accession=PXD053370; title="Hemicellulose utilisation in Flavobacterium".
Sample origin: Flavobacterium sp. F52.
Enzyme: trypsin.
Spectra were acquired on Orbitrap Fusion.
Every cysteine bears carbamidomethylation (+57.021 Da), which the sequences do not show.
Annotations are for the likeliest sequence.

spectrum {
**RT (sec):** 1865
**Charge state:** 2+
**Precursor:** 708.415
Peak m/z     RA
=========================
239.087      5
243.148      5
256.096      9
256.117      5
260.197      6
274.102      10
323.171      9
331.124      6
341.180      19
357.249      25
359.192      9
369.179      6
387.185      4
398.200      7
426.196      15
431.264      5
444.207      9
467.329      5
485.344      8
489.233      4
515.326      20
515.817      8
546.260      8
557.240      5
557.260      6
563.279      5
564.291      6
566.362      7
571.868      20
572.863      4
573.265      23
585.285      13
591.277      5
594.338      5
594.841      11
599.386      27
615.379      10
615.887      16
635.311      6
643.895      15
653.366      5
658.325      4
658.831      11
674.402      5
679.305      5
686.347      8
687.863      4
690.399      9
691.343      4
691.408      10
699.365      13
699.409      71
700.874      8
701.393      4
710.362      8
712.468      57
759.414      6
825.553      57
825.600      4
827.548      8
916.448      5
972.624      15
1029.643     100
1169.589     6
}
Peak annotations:
- 256.096: b3-H2O
- 260.197: y2
- 274.102: b3
- 357.249: y3
- 359.192: a4
- 369.179: b4-H2O
- 387.185: b4
- 426.196: b5-H2O
- 431.264: int IGFI
- 444.207: b5
- 485.344: y4
- 515.326: y9++
- 563.279: a6
- 571.868: y10++
- 573.265: b6-H2O
- 591.277: b6
- 599.386: y5
- 615.379: y11++
- 643.895: y12++
- 686.347: b7-H2O
- 699.409: prec-H2O++
- 712.468: y6
- 825.553: y7
- 972.624: y8
- 1029.643: y9
Peptide candidates:
* EGSIGFIINKPLK (prob. 0.99)
Formula: C66H110N16O18 | Calculated mass: 1414.8184 Da | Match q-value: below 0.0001